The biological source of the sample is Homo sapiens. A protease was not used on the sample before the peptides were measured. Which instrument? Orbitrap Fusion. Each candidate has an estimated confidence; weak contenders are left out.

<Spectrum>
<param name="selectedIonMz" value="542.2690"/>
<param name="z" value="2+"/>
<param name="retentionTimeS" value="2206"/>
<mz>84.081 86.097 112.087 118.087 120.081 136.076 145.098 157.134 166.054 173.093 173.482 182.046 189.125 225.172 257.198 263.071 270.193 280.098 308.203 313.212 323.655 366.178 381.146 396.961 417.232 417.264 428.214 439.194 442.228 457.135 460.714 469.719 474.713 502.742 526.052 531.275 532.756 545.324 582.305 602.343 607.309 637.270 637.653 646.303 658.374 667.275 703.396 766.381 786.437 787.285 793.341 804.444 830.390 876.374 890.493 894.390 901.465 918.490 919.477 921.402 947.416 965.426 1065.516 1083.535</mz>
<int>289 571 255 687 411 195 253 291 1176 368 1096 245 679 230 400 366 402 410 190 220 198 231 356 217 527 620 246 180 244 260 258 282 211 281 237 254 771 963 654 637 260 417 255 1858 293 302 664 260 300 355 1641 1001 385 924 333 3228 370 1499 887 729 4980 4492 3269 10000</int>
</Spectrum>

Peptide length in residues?
Number of residues: 9.

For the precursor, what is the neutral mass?
1082.523 Da, obtained as 2 × (m/z − 1.00728).

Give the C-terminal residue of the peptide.
Methionine (M)

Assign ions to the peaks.
86.097 imm. L/I
112.087 imm. R-NH3
120.081 imm. F
166.054 y1
263.071 y2-NH3
270.193 b2
280.098 y2
381.146 y3
417.264 b3
545.324 b4
602.343 b5
667.275 y6
703.396 b6
786.437 b7-H2O
804.444 b7
890.493 a8
901.465 b8-NH3
918.490 b8
1083.535 prec

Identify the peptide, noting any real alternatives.
RLFQGTTNM[Oxidation], very strong

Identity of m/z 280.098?
The annotation at m/z 280.098 is y2, which stands for the last 2 residues (NM), charge 1+.

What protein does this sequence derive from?
PABIR family member 2 (PABIR2, Q7Z309), residues 178 to 186.